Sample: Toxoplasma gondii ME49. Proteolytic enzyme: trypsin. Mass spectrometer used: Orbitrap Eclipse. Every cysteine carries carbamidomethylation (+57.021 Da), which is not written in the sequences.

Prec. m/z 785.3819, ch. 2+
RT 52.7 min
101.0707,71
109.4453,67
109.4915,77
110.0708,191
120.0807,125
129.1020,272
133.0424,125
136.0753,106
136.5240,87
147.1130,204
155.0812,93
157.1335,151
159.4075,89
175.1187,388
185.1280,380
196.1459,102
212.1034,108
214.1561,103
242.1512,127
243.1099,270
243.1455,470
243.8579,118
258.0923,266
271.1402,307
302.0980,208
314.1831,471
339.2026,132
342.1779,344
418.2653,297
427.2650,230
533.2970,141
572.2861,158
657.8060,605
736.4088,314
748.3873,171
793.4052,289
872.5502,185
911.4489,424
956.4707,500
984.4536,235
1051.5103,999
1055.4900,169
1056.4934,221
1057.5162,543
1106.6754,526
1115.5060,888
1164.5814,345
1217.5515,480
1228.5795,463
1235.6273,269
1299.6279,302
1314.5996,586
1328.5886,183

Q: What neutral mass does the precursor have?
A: Result 1568.749 Da; calc: (m/z − 1.00728) × 2.

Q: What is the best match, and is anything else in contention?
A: {"GGGVALGM[Oxidation]YNTDASIK": "secure"}

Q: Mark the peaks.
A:
y1-H2O+ 129.10
Y immonium 136.08
y1+ 147.11
int ALG 242.15
a4+ 243.15
b4+ 271.14
a5+ 314.18
b5+ 342.18
y4+ 418.27
y5+ 533.30
y7+ 748.39
y8+ 911.45
y10-CH4SO+ 1051.51
y10+ 1115.51
y11+ 1228.58
y12-CH4SO+ 1235.63
y12+ 1299.63

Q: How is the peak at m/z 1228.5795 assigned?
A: At m/z 1228.5795: y11+, corresponding to the last 11 residues (LGMYNTDASIK), charge 1+.

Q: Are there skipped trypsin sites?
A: Zero missed sites.

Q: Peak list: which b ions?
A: b4 and b5.